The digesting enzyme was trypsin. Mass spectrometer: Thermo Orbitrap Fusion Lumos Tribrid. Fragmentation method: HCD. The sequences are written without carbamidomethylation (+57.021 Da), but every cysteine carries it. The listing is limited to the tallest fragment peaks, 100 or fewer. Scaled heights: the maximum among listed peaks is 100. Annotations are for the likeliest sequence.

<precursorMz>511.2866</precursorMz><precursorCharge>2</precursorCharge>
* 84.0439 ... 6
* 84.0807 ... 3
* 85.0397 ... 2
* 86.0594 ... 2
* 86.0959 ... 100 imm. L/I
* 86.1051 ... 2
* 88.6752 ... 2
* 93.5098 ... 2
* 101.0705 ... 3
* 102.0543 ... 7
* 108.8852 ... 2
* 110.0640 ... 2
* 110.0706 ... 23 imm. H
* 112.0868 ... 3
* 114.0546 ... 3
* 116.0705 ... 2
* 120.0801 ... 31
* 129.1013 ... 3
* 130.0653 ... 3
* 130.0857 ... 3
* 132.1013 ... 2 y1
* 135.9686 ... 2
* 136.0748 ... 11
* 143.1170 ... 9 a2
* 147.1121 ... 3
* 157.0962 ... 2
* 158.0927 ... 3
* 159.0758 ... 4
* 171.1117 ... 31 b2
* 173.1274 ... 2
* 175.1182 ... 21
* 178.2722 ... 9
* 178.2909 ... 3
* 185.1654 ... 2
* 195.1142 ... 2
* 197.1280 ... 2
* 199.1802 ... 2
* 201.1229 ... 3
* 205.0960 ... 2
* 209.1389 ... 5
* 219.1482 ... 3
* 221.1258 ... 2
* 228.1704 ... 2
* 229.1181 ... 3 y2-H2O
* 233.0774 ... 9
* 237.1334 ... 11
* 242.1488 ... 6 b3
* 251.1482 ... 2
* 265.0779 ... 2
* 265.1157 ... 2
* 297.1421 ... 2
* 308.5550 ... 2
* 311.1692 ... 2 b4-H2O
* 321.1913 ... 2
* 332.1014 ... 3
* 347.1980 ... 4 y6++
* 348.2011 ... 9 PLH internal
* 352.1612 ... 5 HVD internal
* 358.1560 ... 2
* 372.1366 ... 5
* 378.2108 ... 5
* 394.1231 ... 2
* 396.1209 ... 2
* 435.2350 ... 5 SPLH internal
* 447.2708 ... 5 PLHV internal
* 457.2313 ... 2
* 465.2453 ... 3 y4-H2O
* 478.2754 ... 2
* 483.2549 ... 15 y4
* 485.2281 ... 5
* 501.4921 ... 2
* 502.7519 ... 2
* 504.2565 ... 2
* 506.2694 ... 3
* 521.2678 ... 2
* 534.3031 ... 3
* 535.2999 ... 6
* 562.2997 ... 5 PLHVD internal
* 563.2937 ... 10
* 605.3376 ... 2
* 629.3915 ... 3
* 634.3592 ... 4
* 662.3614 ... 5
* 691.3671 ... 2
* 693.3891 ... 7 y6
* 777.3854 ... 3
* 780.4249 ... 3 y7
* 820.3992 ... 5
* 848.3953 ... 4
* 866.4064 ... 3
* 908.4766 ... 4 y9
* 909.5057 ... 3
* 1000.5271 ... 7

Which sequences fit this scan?
LGASPLHVDL
Reliability: secure, 99%